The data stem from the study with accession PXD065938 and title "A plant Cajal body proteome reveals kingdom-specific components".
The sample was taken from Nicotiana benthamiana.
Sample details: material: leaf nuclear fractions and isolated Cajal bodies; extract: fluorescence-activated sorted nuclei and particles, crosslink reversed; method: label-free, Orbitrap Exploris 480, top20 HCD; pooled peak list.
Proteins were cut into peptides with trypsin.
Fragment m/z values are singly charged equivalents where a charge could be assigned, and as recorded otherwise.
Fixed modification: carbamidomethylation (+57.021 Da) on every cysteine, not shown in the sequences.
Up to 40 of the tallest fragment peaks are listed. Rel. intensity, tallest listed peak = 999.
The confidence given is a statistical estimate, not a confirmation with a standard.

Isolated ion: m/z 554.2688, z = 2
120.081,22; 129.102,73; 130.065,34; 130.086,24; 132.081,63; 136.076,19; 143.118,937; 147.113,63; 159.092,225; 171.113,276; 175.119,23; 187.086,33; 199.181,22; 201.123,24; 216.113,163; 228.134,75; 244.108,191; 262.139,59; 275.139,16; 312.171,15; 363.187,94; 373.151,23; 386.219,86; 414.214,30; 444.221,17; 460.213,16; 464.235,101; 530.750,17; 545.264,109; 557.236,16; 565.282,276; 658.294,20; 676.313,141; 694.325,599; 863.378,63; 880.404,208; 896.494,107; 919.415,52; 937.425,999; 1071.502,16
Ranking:
1. GLGWETTTDK, probability 99%
Formula: C48H74N12O18
Error: -1.2 ppm
Explained intensity: 91%
Cleavages seen: 8 of 9
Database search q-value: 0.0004
Neutral mass: 1106.523 Da
Fragment ions:
129.10,y1-H2O
130.09,y1-NH3
143.12,a2
147.11,y1
159.09,imm W
171.11,b2
216.11,int GW-CO
228.13,b3
244.11,int GW
262.14,y2
363.19,y3
373.15,int GWE
386.22,a4
414.21,b4
460.21,y8-H2O++
464.24,y4
545.26,p-H2O++
565.28,y5
676.31,y6-H2O
694.33,y6
863.38,y7-NH3
880.40,y7
919.42,y8-H2O
937.43,y8